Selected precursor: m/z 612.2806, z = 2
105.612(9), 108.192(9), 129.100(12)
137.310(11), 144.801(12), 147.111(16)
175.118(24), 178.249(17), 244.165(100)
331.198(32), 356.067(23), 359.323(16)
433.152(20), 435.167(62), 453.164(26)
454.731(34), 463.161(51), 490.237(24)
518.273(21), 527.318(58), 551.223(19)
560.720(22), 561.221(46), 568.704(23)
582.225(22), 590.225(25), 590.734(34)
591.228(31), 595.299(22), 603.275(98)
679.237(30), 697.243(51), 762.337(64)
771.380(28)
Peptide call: EDAHEDPVSPK, firm
Mods: none
Formula: C51H78N14O21
Calculated monoisotopic mass: 1222.5466 Da
Mass error: +0.0 ppm
Intensity explained: 51%
Bonds covered: 8 of 10
Order not shown by the fragments: E1-D2, P7-V8
Peak annotations:
105.612(9) unassigned, 108.192(9) unassigned, 129.100(12) unassigned
137.310(11) unassigned, 144.801(12) unassigned, 147.111(16) y1
175.118(24) unassigned, 178.249(17) unassigned, 244.165(100) y2
331.198(32) y3, 356.067(23) unassigned, 359.323(16) unassigned
433.152(20) unassigned, 435.167(62) b4-H2O, 453.164(26) unassigned
454.731(34) y8++, 463.161(51) unassigned, 490.237(24) y9++
518.273(21) unassigned, 527.318(58) y5, 551.223(19) unassigned
560.720(22) unassigned, 561.221(46) unassigned, 568.704(23) unassigned
582.225(22) b5, 590.225(25) unassigned, 590.734(34) unassigned
591.228(31) unassigned, 595.299(22) unassigned, 603.275(98) prec-H2O++
679.237(30) b6-H2O, 697.243(51) b6, 762.337(64) unassigned
771.380(28) y7

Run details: Yeast (Saccharomyces cerevisiae) strains expressing HA-tagged Tom40 or a Tom40-18 variant were compared with a pdr5-deletion strain carrying the empty p426-ADH vector, four replicates each. The design likely probes proteins associated with the mitochondrial outer membrane translocase Tom40. Recorded for this sample: organism: Saccharomyces cerevisiae. Proteolysis was carried out with trypsin. For these spectra the fragmentation method was HCD.